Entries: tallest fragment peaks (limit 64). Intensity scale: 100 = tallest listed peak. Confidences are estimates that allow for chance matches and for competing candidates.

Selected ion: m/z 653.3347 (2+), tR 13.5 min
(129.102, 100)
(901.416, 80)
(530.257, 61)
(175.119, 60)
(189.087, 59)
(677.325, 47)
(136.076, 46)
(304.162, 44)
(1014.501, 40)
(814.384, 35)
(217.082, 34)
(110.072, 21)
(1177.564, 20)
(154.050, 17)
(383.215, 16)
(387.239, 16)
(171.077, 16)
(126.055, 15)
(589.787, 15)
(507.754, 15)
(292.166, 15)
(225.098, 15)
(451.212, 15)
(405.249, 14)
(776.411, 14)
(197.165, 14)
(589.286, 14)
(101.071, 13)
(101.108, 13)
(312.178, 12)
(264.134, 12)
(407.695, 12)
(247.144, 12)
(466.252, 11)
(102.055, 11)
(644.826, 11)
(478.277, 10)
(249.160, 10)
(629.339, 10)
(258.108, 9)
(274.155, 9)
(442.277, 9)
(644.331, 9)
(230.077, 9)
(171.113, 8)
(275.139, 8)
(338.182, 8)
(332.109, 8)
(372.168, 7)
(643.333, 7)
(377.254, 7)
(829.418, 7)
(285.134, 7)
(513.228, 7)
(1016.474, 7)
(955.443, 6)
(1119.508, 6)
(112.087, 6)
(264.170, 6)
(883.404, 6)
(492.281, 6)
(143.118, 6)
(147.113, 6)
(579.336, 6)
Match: KYISHFPEER, 0.99
Modifications: none
Formula: C60H88N16O17
Matched intensity: 62%
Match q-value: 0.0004
Residues the ladder does not order: P7-E8
What each peak is: y1 at 175.119 | y2 at 304.162 | y4 at 530.257 | y5 at 677.325 | y6 at 814.384 | y6++ at 407.695 | y7 at 901.416 | y7++ at 451.212 | y8 at 1014.501 | y8++ at 507.754 | y9 at 1177.564 | y9++ at 589.286 | b2 at 292.166 | b3 at 405.249 | b4 at 492.281 | b5 at 629.339 | b6 at 776.411 | y4-NH3 at 513.228 | y7-H2O at 883.404 | b2-H2O at 274.155 | b2-NH3 at 275.139 | b3-H2O at 387.239 | a1 at 101.108 | a2 at 264.170 | a3 at 377.254 | precursor-H2O++ at 644.331 | precursor-NH3++ at 644.826 | internal SH at 225.098 | internal HF at 285.134 | internal ISH at 338.182 | internal SHF at 372.168 | imm(E) at 102.055 | imm(H) at 110.072 | imm(R-NH3) at 112.087 | imm(Y) at 136.076 | y9++ isotope at 589.787

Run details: Experimental condition: organism: SEM1b microbial consortium (Ruminiclostridium thermocellum, Coprothermobacter proteolyticus, Methanothermobacter thermautotrophicus and others); material: cells from culture; medium: spruce cellulose medium; time: 38 h. The peptides come from proteins digested with trypsin. Instrument and fragmentation method: Q Exactive, HCD.